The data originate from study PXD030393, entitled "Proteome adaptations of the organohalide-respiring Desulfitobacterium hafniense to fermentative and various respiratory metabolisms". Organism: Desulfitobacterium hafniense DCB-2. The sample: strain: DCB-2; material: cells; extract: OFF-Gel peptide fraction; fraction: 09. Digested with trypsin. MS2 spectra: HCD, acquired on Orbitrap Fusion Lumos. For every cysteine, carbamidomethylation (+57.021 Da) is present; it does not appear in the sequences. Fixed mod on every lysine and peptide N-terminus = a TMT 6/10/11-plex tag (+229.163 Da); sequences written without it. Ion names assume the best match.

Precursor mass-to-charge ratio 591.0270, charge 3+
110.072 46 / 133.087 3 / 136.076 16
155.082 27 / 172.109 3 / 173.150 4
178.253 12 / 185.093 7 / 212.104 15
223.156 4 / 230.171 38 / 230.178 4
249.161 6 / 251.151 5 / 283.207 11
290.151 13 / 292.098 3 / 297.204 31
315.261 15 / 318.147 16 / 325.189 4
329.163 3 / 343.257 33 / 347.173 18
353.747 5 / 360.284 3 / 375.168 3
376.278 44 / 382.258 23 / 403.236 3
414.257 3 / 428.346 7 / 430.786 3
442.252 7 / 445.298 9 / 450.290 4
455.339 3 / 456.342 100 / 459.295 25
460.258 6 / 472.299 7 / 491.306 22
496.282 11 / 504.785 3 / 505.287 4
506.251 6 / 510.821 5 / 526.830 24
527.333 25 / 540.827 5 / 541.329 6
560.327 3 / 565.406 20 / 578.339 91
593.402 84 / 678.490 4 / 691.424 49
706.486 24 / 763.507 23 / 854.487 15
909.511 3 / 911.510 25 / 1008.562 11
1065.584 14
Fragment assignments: 376.278 y1, 491.306 y2, 578.339 y3, 691.424 y4, 854.487 y5, 911.510 y6, 1008.562 y7, 504.785 y7++, 1065.584 y8, 343.257 b1, 456.342 b2, 593.402 b3, 297.204 b3++, 706.486 b4, 353.747 b4++, 763.507 b5, 382.258 b5++, 430.786 b6++, 459.295 b7++, 540.827 b8++, 560.327 y3-H2O, 450.290 b7-H2O++, 315.261 a1, 428.346 a2, 565.406 a3, 678.490 a4, 155.082 internal-GP, 212.104 internal-GPG, 223.156 internal-LH-CO, 251.151 internal-LH, 318.147 internal-PGY, 325.189 internal-LGPG, 375.168 internal-GPGY, 110.072 imm H, 136.076 imm Y, 230.171 intact tag, 505.287 y7++ 13C, 541.329 b8++ 13C
Proposed peptide: ILHLGPGYLSDK - 99%
Calculated mass: 1770.0446 Da | Error: +8.2 ppm | Share of listed intensity explained: 81% | Bonds covered: 11 of 11 | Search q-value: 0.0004 | Protein: ABC transporter related (Dhaf_0340, B8G1N4) | Order not fixed by the main ion series: none